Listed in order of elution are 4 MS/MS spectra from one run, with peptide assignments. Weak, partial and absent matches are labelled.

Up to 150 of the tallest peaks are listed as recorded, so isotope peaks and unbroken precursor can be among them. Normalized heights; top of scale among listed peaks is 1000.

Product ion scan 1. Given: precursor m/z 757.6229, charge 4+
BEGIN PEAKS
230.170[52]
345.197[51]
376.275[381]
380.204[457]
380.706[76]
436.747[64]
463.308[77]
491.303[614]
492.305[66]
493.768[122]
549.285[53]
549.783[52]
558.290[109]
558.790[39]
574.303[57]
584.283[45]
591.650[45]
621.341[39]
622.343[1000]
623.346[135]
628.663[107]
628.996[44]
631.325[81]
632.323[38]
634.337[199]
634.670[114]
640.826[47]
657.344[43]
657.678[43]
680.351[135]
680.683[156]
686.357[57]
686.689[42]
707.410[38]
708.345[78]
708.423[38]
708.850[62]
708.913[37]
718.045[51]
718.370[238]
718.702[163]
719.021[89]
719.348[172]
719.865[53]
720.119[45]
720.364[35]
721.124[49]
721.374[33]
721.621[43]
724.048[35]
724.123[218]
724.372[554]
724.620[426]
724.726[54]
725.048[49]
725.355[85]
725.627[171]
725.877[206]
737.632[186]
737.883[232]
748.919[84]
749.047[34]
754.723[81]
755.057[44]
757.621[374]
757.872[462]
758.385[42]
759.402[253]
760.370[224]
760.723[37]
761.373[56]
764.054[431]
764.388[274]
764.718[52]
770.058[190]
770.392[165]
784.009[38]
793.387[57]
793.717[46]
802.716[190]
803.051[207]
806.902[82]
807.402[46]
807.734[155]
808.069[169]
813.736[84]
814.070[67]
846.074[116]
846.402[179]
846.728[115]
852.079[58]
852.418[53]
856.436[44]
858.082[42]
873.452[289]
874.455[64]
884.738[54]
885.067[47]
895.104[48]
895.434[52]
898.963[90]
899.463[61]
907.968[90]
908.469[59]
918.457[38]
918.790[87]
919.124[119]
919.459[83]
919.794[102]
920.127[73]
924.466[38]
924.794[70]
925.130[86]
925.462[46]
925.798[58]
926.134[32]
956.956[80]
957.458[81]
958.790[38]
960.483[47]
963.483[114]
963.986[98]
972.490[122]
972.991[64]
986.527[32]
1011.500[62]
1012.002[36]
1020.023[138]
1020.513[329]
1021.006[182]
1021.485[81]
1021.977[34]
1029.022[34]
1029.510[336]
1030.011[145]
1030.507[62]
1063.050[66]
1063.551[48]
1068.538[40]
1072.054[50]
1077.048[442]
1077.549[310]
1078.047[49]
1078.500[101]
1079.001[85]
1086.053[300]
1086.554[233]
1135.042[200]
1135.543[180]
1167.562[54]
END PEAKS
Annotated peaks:
  230.170 intact tag
  345.197 b1
  376.275 y1
  380.204 y4++
  380.706 y4++ isotope
  436.747 y5++
  491.303 y2
  492.305 y2 isotope
  493.768 y6++
  549.285 y7-H2O++
  549.783 y7-H2O++ isotope
  558.290 y7++
  558.790 y7++ isotope
  574.303 b3
  591.650 y11+++
  622.343 y3
  623.346 y3 isotope
  631.325 b4
  632.323 b4 isotope
  634.337 y12+++
  634.670 y12+++ isotope
  708.345 y10++
  708.850 y10++ isotope
  757.621 parent++++
  757.872 parent++++ isotope
  759.402 y4
  760.370 b5
  761.373 b5 isotope
  802.716 b17+++
  803.051 b17+++ isotope
  806.902 b10++
  807.402 b10++ isotope
  873.452 b6
  874.455 b6 isotope
  884.738 b19+++
  885.067 b19+++ isotope
  895.104 y19+++
  895.434 y19+++ isotope
  907.968 b13-H3PO4++
  908.469 b13-H3PO4++ isotope
  956.956 b13++
  957.458 b13++ isotope
  960.483 b7
  972.490 b14-H3PO4++
  972.991 b14-H3PO4++ isotope
  986.527 y6
  1021.485 b14++
  1029.022 y14-H3PO4++
  1029.510 b8-H3PO4
  1030.507 b8-H3PO4 isotope
  1078.500 b15++
  1079.001 b15++ isotope
  1086.053 b16-H3PO4++
  1086.554 b16-H3PO4++ isotope
  1135.042 b16++
  1135.543 b16++ isotope
Likeliest peptide: (tmt)-DTQGELSS(ph)QK(tmt)GNEENIHMDK(tmt)
Confidence: 95%

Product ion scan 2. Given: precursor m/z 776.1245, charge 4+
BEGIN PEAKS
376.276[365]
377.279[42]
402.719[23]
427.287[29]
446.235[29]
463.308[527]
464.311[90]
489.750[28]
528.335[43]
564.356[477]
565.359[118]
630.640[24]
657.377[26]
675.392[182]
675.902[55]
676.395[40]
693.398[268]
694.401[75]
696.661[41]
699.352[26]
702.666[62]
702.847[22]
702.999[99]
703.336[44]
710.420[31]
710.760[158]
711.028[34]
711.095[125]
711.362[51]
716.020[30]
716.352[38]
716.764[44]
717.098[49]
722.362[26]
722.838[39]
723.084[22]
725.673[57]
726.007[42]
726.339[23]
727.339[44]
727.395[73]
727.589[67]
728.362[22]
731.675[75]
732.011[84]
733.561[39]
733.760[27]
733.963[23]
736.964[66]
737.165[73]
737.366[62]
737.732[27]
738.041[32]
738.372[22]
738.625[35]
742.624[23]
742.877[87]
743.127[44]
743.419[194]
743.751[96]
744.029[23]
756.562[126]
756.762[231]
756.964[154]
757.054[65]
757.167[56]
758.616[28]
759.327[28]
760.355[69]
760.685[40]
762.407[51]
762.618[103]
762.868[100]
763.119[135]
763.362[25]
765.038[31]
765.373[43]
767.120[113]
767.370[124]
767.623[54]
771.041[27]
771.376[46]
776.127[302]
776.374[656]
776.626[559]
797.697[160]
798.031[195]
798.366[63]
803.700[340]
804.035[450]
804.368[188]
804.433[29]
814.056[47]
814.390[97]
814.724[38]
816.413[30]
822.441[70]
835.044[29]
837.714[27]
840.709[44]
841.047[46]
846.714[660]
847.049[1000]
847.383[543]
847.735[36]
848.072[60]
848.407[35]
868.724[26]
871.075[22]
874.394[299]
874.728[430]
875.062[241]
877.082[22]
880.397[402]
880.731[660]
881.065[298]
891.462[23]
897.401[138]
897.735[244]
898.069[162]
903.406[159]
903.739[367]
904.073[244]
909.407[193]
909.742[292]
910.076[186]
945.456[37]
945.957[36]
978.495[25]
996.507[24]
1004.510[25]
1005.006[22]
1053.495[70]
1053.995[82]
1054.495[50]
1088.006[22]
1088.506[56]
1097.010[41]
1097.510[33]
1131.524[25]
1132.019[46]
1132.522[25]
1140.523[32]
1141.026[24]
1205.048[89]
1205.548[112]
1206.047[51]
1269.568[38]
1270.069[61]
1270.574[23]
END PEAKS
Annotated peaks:
  376.276 y1
  377.279 y1 isotope
  402.719 y5-H2O++
  446.235 y6-H2O++
  463.308 y2
  464.311 y2 isotope
  489.750 y7-H2O++
  564.356 y3
  565.359 y3 isotope
  630.640 b11+++
  675.392 y4-H2O
  676.395 y4-H2O isotope
  693.398 y4
  694.401 y4 isotope
  702.666 b13+++
  702.999 b13+++ isotope
  703.336 b13+++ 2nd isotope
  731.675 b14+++
  732.011 b14+++ isotope
  776.127 parent++++
  776.374 parent++++ isotope
  776.626 parent++++ 2nd isotope
  803.700 b16+++
  804.035 b16+++ isotope
  804.368 b16+++ 2nd isotope
  804.433 y5-H2O
  816.413 b9++
  822.441 y5
  846.714 b17+++
  847.049 b17+++ isotope
  847.383 b17+++ 2nd isotope
  880.397 b18+++
  880.731 b18+++ isotope
  881.065 b18+++ 2nd isotope
  891.462 y6-H2O
  909.407 b19+++
  909.742 b19+++ isotope
  910.076 b19+++ 2nd isotope
  945.456 b11++
  945.957 b11++ isotope
  978.495 y7-H2O
  996.507 y7
  1053.495 b13++
  1053.995 b13++ isotope
  1054.495 b13++ 2nd isotope
  1088.006 b14-H2O++
  1088.506 b14-NH3++
  1097.010 b14++
  1097.510 b14++ isotope
  1131.524 b15-H2O++
  1132.019 b15-NH3++
  1132.522 b15-NH3++ isotope
  1140.523 b15++
  1141.026 b15++ isotope
  1205.048 b16++
  1205.548 b16++ isotope
  1206.047 b16++ 2nd isotope
  1269.568 b17++
  1270.069 b17++ isotope
  1270.574 b17++ 2nd isotope
Likeliest peptide: (tmt)-K(tmt)RTNIY(ph)DSDEESESSEETSK(tmt)
Confidence: 75%
Alternatives: (tmt)-K(tmt)RTNIYDS(ph)DEESESSEETSK(tmt), 20%

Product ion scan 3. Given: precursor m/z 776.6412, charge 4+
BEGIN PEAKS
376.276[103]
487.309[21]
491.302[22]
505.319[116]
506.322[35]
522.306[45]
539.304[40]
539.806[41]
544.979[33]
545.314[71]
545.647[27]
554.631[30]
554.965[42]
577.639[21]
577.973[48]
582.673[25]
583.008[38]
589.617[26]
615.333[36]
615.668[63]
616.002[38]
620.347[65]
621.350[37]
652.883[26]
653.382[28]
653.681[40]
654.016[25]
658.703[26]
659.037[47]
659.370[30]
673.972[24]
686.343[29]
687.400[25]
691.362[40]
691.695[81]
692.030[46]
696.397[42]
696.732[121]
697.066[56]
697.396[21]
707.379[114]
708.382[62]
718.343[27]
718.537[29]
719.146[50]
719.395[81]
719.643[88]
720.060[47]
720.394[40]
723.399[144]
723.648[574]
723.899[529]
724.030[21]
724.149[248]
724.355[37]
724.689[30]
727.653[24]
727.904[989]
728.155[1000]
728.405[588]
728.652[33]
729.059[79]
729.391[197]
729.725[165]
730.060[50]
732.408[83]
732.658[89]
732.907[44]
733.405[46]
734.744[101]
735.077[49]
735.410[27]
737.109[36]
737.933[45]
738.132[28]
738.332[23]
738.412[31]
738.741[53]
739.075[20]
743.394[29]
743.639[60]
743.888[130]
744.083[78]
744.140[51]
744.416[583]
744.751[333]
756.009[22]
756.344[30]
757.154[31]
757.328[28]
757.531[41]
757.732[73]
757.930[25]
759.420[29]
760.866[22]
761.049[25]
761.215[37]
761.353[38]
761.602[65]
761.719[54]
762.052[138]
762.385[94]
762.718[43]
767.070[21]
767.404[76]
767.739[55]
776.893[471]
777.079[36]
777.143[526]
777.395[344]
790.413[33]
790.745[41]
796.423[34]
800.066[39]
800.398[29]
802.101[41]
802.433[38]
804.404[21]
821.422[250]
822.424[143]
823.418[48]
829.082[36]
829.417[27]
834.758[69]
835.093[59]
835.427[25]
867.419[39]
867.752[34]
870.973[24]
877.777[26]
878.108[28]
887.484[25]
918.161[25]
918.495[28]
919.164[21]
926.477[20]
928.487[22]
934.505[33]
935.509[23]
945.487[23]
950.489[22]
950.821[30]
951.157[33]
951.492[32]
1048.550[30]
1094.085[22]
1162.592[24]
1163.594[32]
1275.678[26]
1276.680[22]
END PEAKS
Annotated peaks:
  376.276 y1
  487.309 y2-H2O
  505.319 y2
  506.322 y2 isotope
  539.304 b5-H3PO4++
  539.806 b5-H3PO4++ isotope
  554.631 b7+++
  554.965 b7+++ isotope
  620.347 y3
  621.350 y3 isotope
  707.379 y4
  708.382 y4 isotope
  761.719 b12+++
  762.052 b12+++ isotope
  762.385 b12+++ 2nd isotope
  762.718 b12+++ 3rd isotope
  821.422 y5
  822.424 y5 isotope
  934.505 y6
  935.509 y6 isotope
  1048.550 y7
  1162.592 y8
  1163.594 y8 isotope
  1275.678 y9
  1276.680 y9 isotope
Likeliest peptide: (tmt)-EEK(tmt)YS(ph)K(tmt)ES(ph)INNINSDEK(tmt)
Confidence: 80%

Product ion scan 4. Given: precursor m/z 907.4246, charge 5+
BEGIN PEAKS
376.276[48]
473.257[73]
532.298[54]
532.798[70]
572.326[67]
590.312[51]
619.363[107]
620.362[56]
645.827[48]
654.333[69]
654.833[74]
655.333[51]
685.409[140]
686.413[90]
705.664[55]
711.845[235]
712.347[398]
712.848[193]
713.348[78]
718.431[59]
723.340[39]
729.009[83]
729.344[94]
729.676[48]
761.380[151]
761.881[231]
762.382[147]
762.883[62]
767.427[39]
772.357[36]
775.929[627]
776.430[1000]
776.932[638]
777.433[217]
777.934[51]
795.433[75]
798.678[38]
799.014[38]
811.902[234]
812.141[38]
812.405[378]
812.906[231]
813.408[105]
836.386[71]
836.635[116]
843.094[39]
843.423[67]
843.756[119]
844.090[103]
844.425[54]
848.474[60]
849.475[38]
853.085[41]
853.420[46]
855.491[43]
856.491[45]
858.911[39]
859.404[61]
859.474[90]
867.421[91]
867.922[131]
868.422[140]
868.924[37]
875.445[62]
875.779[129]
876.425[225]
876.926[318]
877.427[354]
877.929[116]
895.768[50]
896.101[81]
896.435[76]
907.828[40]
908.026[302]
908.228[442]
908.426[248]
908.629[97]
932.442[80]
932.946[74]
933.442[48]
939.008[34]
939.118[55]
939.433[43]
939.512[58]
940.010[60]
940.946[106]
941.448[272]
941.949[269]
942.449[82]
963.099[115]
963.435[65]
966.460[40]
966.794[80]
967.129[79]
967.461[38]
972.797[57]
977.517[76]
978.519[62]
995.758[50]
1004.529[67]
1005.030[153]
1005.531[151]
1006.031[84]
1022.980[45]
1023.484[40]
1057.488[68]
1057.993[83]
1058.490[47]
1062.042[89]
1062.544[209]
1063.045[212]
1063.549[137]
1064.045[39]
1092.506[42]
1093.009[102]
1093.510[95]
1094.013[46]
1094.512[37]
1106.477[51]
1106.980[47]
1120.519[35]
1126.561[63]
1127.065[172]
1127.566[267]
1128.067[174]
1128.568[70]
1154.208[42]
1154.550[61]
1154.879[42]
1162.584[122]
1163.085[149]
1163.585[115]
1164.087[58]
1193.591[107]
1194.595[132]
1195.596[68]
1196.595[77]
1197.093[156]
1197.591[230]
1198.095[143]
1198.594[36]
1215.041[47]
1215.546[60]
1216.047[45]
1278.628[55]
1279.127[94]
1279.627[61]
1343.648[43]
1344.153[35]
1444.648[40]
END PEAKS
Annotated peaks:
  376.276 y1
  473.257 b2
  532.298 y7++
  532.798 y7++ isotope
  572.326 b3
  619.363 y3
  620.362 y3 isotope
  654.333 y9++
  654.833 y9++ isotope
  655.333 y9++ 2nd isotope
  685.409 b4
  686.413 b4 isotope
  711.845 y10++
  712.347 y10++ isotope
  712.848 y10++ 2nd isotope
  713.348 y10++ 3rd isotope
  718.431 y4
  761.380 y11++
  761.881 y11++ isotope
  762.382 y11++ 2nd isotope
  762.883 y11++ 3rd isotope
  775.929 b9++
  776.430 b9++ isotope
  776.932 b9++ 2nd isotope
  777.433 b9++ 3rd isotope
  811.902 y12++
  812.405 y12++ isotope
  812.906 y12++ 2nd isotope
  813.408 y12++ 3rd isotope
  848.474 b5
  849.475 b5 isotope
  855.491 y5
  856.491 y5 isotope
  867.421 y13-H2O++
  867.922 y13-H2O++ isotope
  868.422 y13-H2O++ 2nd isotope
  868.924 y13-H2O++ 3rd isotope
  876.425 y13++
  876.926 y13++ isotope
  877.427 y13++ 2nd isotope
  877.929 y13++ 3rd isotope
  932.442 y14-NH3++
  932.946 y14-NH3++ isotope
  933.442 y14-NH3++ 2nd isotope
  939.008 b12++
  939.512 b12++ isotope
  940.010 b12++ 2nd isotope
  940.946 y14++
  977.517 b6
  978.519 b6 isotope
  1004.529 b13++
  1005.030 b13++ isotope
  1005.531 b13++ 2nd isotope
  1006.031 b13++ 3rd isotope
  1062.042 b14++
  1062.544 b14++ isotope
  1063.045 b14++ 2nd isotope
  1063.549 b14++ 3rd isotope
  1092.506 y17-H3PO4++
  1093.009 y17-H3PO4++ isotope
  1093.510 y17-H3PO4++ 2nd isotope
  1094.013 y17-H3PO4++ 3rd isotope
  1126.561 b15++
  1193.591 b8
  1194.595 b8 isotope
  1195.596 b8 2nd isotope
  1196.595 b17-H3PO4++
  1197.093 b17-H3PO4++ isotope
  1197.591 b17-H3PO4++ 2nd isotope
  1198.095 b17-H3PO4++ 3rd isotope
Likeliest peptide: (tmt)-QDVLYETDK(tmt)PQTMDEAS(ph)YEETVDEDAHHVNEK(tmt)
Confidence: 98%

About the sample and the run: Species of origin: Plasmodium falciparum 3D7. Sample conditions: strain: 3D7 DiCre PP7-HA:loxP; material: schizonts (saponin-lysed parasite pellet); medium: RPMI 1640 with Albumax II in human erythrocytes; extract: SMOAC phosphopeptide enrichment, basic reversed-phase fractionation; tmt channels: vehicle (DMSO) vs rapamycin-induced PP7 disruption, 5 each; fraction: fraction 4. Digestion was done with trypsin. The spectra come from Orbitrap Eclipse, and fragmentation was by CID.